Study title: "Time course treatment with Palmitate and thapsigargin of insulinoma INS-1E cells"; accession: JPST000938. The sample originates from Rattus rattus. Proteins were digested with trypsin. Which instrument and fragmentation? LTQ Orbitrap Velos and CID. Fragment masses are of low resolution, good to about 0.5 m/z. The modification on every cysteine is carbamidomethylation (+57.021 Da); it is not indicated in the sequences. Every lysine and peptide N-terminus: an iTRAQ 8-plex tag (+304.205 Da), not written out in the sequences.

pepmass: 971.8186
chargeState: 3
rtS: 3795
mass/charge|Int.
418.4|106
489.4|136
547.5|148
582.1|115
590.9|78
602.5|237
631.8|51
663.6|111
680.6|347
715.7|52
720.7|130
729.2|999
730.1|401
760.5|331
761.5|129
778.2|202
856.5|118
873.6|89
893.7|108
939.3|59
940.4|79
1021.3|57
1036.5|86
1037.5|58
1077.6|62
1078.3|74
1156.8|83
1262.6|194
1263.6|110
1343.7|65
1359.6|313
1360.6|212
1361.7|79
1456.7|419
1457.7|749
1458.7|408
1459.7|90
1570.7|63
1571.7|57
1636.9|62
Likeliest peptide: LALPGHAESYNPPPEYLPTEEER, probability 0.99
Calculated monoisotopic mass: 2912.4499 Da
Share of listed intensity explained: 87%
Bonds covered: 13 of 22
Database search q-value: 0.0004
Order not shown by the fragments: P4-H6, A7-E8, P14-E15, P18-R23
Marked peaks: 418.4 is b1 | 489.4 is b2 | 547.5 is b8^2 | 582.1 is b9-H2O^2 | 590.9 is b9^2 | 602.5 is b3 | 631.8 is y10^2 | 663.6 is y5 or b10-H2O^2 | 680.6 is y11^2 | 729.2 is y12^2 or b11^2 | 760.5 is y6 | 761.5 is y6+i | 778.2 is b12^2 | 856.5 is y7-NH3 | 873.6 is y7 | 893.7 is b6 | 939.3 is b15^2 | 1021.3 is b16^2 | 1036.5 is y8 | 1037.5 is y8+i | 1077.6 is b17^2 | 1156.8 is y20^2 | 1262.6 is y10 | 1263.6 is y10+i | 1343.7 is b10 | 1359.6 is y11 | 1360.6 is y11+i | 1456.7 is y12 | 1457.7 is b11 | 1458.7 is b11+i | 1570.7 is y13 | 1571.7 is y13+i